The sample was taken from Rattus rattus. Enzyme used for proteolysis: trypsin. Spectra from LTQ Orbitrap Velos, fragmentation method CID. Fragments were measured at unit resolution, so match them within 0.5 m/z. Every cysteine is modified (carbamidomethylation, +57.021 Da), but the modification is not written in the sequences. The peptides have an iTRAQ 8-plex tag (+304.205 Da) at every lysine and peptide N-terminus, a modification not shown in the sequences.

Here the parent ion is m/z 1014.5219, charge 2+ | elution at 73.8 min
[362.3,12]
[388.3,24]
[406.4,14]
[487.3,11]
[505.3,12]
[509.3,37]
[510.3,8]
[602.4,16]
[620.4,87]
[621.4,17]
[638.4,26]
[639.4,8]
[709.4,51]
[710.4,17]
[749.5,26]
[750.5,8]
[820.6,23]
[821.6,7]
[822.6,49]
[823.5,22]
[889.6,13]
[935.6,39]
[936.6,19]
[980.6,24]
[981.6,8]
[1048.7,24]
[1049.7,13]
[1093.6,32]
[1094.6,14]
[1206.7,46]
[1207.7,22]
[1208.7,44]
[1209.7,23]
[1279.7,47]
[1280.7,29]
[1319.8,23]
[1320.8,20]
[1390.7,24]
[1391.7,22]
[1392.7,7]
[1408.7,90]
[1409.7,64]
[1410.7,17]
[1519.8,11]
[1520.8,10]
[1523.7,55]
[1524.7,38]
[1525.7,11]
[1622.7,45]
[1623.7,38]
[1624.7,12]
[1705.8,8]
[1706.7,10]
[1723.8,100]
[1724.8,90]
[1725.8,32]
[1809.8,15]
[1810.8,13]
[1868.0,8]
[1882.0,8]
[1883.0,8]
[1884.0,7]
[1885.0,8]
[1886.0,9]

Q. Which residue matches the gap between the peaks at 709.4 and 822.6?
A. The observed gap, 113.2, agrees with the residue mass of leucine or isoleucine (L/I), 113.1.

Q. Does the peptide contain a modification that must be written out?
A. No, none to report.

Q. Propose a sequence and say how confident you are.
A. TVDEACLLLAEYNGR - almost certain, 99%

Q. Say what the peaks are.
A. 406.4 -> b1, 487.3 -> b2-H2O, 505.3 -> b2, 509.3 -> y4, 510.3 -> y4 iso1, 602.4 -> b3-H2O, 620.4 -> b3, 621.4 -> b3 iso1, 638.4 -> y5, 639.4 -> y5 iso1, 709.4 -> y6, 710.4 -> y6 iso1, 749.5 -> b4, 750.5 -> b4 iso1, 820.6 -> b5, 821.6 -> b5 iso1, 822.6 -> y7, 823.5 -> y7 iso1, 935.6 -> y8, 936.6 -> y8 iso1, 980.6 -> b6, 981.6 -> b6 iso1, 1048.7 -> y9, 1049.7 -> y9 iso1, 1093.6 -> b7, 1094.6 -> b7 iso1, 1206.7 -> b8, 1207.7 -> b8 iso1, 1208.7 -> y10, 1209.7 -> y10 iso1, 1279.7 -> y11, 1280.7 -> y11 iso1, 1319.8 -> b9, 1320.8 -> b9 iso1, 1390.7 -> y12-H2O or b10, 1408.7 -> y12, 1409.7 -> y12 iso1, 1519.8 -> b11, 1520.8 -> b11 iso1, 1523.7 -> y13, 1524.7 -> y13 iso1, 1622.7 -> y14, 1623.7 -> y14 iso1

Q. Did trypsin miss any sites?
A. Missed sites: 0.

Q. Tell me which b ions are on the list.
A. b1, b2, b3, b4, b5, b6, b7, b8, b9 and b11.

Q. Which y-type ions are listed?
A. y4, y5, y6, y7, y8, y9, y10, y11, y12, y13 and y14.